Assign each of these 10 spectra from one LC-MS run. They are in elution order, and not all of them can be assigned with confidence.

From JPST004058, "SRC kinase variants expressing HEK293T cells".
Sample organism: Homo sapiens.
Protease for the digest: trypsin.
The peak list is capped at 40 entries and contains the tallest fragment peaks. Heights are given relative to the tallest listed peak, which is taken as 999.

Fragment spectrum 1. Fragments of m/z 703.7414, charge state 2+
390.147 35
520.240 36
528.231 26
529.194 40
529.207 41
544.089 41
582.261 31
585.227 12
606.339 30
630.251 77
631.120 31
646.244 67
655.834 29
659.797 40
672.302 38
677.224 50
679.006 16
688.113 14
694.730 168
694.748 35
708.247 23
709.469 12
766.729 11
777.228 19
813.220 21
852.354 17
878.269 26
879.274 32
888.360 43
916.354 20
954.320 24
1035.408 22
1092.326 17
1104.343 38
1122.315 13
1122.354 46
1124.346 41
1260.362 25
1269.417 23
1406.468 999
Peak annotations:
mz,ion
390.15,y2 +Y(ph)K
777.23,y5 +SY(ph)G
878.27,y6 +T
1122.35,y8 +ED
1269.42,y9 +F
529.21,b4
630.25,b5 +T
1260.36,b9
1104.34,y8-18
694.73,precursor-18^2+
1406.47,precursor
544.09,internal-Y(ph)GY(ph)
631.12,internal-SY(ph)GY(ph)
Ranked matches:
1) HFEDTSY(ph)GY(ph)K [probable]
Formula: C57H77N13O25P2

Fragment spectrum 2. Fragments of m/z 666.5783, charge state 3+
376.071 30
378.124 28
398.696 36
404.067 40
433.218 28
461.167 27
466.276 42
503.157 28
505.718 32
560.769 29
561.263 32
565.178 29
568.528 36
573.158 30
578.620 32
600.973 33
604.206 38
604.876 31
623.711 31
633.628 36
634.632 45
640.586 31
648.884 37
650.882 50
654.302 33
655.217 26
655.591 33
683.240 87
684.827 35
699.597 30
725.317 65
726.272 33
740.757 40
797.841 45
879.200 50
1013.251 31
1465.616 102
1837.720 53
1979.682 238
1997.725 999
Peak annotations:
mz,ion
725.32,y6
1465.62,y13
797.84,y14^2+ +E
1837.72,y15 +Y(ph)
404.07,b2 +C(cam)Y(ph)
879.20,b6
376.07,a2
1997.73,precursor
Ranked matches:
1) C(cam)Y(ph)EC(cam)GESGHLSYAC(cam)PK [probable]
Formula: C79H117N22O31PS3
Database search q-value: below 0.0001

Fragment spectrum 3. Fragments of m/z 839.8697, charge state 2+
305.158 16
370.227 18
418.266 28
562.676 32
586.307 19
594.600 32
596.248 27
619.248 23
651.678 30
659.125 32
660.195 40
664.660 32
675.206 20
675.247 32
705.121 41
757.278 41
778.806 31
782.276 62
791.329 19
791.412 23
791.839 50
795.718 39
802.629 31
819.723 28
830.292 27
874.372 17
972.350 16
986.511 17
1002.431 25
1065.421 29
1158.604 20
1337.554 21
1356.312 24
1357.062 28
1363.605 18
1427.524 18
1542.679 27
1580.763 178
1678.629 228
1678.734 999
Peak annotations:
mz,ion
418.27,y4
986.51,y9
1158.60,y11 +AT
675.21,b6-18
1363.61,b13-98
1678.73,precursor
Ranked matches:
1) HS(ph)SEATEVNPESLAK [possible]
2) HSS(ph)EATEVNPESLAK [possible]
These differ only in where the modification sits.

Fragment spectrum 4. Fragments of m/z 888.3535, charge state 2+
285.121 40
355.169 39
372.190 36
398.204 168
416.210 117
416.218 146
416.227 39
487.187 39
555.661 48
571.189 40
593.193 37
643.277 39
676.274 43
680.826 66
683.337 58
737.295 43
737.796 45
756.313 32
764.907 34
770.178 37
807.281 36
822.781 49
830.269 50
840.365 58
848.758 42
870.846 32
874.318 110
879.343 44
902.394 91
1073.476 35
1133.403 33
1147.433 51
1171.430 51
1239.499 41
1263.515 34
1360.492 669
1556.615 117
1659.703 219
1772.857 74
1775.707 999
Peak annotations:
mz,ion
874.32,y7
1360.49,y11
737.30,y12^2+ +L
416.21,b4
902.39,b8
1556.62,y13-18
285.12,b3-18
398.20,b4-18
756.31,b7-17
879.34,precursor-18^2+
1775.71,precursor
487.19,internal-PMEE
737.80,y12^2+ M+1
Ranked matches:
1) NSTLPMEETS(ph)PC(cam)SSR [unlikely]
2) NSTLPMEETSPC(cam)SS(ph)R [unlikely]
3) NSTLPMEETSPC(cam)S(ph)SR [unlikely]
4) NSTLPMEET(ph)SPC(cam)SSR [unlikely]
These differ only in where the modification sits.

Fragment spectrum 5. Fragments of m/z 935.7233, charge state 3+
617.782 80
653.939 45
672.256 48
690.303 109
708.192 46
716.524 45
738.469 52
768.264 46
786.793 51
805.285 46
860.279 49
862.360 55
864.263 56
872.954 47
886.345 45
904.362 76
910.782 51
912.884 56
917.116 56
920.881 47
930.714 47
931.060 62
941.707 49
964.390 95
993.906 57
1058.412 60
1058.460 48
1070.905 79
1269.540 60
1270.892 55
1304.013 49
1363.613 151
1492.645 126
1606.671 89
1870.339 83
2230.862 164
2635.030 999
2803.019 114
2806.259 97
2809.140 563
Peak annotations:
mz,ion
690.30,y6
2635.03,y21
617.78,b10^2+
1363.61,b11 +E
1492.65,b12 +E
1058.41,b17^2+
2230.86,b18 +D
Ranked matches:
1) VAPY(ph)RPDQQVEEDDDFMDENQGK [probable]
Formula: C114H170N31O48PS
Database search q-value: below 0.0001

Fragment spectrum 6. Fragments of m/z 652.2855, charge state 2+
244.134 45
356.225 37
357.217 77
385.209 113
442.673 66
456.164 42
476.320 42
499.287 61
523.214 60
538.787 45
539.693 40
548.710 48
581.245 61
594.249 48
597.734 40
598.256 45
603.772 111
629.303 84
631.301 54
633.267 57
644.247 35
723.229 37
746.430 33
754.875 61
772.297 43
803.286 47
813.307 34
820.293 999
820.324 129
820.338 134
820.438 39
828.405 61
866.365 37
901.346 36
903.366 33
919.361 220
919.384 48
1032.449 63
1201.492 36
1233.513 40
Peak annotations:
mz,ion
723.23,y5
820.29,y6 +P
919.36,y7 +V
1032.45,y8 +I
581.25,y9^2+ +E
385.21,b4
901.35,y7-18
244.13,a3
Ranked matches:
1) AAEIVPSDMY(ph)K [confident]
Formula: C54H87N12O21PS

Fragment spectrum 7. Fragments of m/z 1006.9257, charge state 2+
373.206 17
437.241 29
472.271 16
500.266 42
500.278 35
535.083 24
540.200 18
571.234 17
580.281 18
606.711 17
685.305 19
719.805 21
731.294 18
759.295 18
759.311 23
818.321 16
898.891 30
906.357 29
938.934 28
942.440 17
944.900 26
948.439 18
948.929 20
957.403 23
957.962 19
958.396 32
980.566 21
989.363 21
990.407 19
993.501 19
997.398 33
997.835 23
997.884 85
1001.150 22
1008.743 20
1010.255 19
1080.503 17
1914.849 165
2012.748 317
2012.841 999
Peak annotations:
mz,ion
373.21,y3 +PEK
540.20,y4 +S(ph)
731.29,b5
2012.84,precursor
Ranked matches:
1) FRSPY(ph)DGNETLLS(ph)PEK [unlikely]
2) FRS(ph)PYDGNETLLS(ph)PEK [unlikely]
These differ only in where the modification sits.

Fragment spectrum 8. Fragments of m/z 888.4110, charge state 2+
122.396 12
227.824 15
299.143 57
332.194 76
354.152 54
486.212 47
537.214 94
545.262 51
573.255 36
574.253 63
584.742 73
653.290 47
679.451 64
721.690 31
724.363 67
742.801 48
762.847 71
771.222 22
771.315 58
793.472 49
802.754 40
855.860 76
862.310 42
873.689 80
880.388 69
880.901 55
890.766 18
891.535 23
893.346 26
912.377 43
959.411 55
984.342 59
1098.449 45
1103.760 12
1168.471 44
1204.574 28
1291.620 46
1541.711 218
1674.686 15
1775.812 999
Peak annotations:
mz,ion
332.19,y3 +NAK
1541.71,y13
486.21,b4
984.34,b8
1168.47,b10 +LA
584.74,b10^2+
545.26,y9-17^2+
762.85,y13-17^2+
354.15,b3-18
771.32,b13-17^2+
1775.81,precursor
Ranked matches:
1) AYHNSPAY(ph)LAYINAK [probable]
Formula: C79H115N20O25P

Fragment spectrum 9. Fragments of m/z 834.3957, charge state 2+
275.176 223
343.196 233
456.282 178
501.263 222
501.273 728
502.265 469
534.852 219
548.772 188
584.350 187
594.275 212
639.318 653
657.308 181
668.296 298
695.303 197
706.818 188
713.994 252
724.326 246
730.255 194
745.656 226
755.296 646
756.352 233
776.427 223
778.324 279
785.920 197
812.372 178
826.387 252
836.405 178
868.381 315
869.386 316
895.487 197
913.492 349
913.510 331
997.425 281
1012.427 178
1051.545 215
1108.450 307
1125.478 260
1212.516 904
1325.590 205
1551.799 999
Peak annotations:
mz,ion
275.18,y2 +QK
501.26,y4 +PE
755.30,y6 +SS(ph)
868.38,y7 +L
997.43,y8 +E
1125.48,y9 +Q
1212.52,y10 +S
1325.59,y11 +L
706.82,y12^2+ +S
756.35,y13^2+ +V
343.20,b4
456.28,b5 +L
913.49,b9
657.31,y6-98
1108.45,y9-17
895.49,b9-18
869.39,y7 M+1
Ranked matches:
1) GVVSLSQELSS(ph)PEQK [probable]
2) GVVSLSQELS(ph)SPEQK [unlikely]
These differ only in where the modification sits.
Formula: C67H115N18O29P
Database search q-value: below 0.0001

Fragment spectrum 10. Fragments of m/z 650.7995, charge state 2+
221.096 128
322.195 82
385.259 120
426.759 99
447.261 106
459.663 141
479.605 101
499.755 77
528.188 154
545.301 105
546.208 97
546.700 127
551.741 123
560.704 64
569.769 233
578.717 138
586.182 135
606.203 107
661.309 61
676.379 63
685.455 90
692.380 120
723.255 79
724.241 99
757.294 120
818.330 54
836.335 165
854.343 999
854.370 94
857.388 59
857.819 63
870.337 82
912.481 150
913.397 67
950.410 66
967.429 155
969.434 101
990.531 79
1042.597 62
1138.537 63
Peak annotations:
mz,ion
757.29,y6
854.34,y7 +P
967.43,y8 +L
221.10,b2 +YG
447.26,b4 +LL
836.34,y7-18
723.26,internal-PSHASY(ph)
Ranked matches:
1) YGLLPSHASY(ph)L [likely]
2) YGLLPSHAS(ph)YL [unlikely]
These differ only in where the modification sits.